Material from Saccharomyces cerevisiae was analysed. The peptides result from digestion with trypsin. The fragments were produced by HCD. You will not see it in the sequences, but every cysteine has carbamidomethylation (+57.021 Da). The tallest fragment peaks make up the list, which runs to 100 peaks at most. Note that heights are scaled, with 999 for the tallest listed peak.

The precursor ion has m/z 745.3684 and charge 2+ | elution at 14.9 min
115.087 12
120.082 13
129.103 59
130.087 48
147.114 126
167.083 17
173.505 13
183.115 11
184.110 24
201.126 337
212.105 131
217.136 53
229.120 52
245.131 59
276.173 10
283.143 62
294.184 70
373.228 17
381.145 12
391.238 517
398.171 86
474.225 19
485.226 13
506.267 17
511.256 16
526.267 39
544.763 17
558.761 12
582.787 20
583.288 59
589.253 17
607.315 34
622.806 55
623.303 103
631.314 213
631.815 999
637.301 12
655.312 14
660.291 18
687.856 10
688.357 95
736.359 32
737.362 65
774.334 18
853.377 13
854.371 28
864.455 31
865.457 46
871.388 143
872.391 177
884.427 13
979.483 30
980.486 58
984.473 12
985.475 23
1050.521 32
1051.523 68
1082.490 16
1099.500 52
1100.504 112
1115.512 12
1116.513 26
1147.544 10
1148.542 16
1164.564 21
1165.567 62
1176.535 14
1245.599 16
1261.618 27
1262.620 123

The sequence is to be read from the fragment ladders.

Charge 2+ and m/z 745.3684 put the neutral mass of the precursor at 1488.722 Da.

Starting from water plus a proton (19.018), the y series reads from the C-terminus:
y1 147.114: +128.096 = K
y2 294.184: +147.070 = F
y3 391.238: +97.054 = P
y4 506.267: +115.029 = D
y5 607.315: +101.048 = T
y6 736.359: +129.044 = E
y7 864.455: +128.096 = K
y8 979.483: +115.028 = D
y9 1050.521: +71.038 = A
y10 1164.564: +114.043 = N
y11 1261.618: +97.054 = P
Step from the final y ion to the whole peptide (MH+): 228.11 = a gap consistent with D + L/I, or E + V, or M + P

From a start of one proton (1.007), the b ions read from the N-terminal end:
b2 229.120: +228.113 = a gap consistent with D + L/I, or E + V, or M + P
b? 511.256: +282.136 = residues left unassigned
b? 984.473: +473.217 = residues left unassigned
b? 1099.500: +115.027 = D
Taking water and the last b ion from MH+ leaves 372.22 = residues left unassigned

These steps get as far as [gap 228.113]PNADKETDPFK, leaving the gaps open.

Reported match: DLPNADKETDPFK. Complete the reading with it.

The gap of 228.113 is DL, calculated 228.111.
Peptide mass: 1488.710 Da (calculated).

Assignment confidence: high, 99%
Fragment ions: 147.114 -> y1 +K; 294.184 -> y2 +F; 391.238 -> y3 +P; 506.267 -> y4 +D; 607.315 -> y5 +T; 736.359 -> y6 +E; 864.455 -> y7 +K; 979.483 -> y8 +D; 1050.521 -> y9 +A; 1164.564 -> y10 +N; 582.787 -> y10²⁺; 1261.618 -> y11 +P; 631.314 -> y11²⁺; 687.856 -> y12²⁺ +L; 229.120 -> b2 +DL; 511.256 -> b5 +PNA; 984.473 -> b9; 1099.500 -> b10 +D; 129.103 -> y1-H2O; 130.087 -> y1-NH3; 276.173 -> y2-H2O; 373.228 -> y3-H2O; 1147.544 -> y10-NH3; 201.126 -> a2; 283.143 -> int PNA; 398.171 -> int PNAD; 474.225 -> int DKET; 526.267 -> int PNADK; 655.312 -> int PNADKE; 120.082 -> immonium F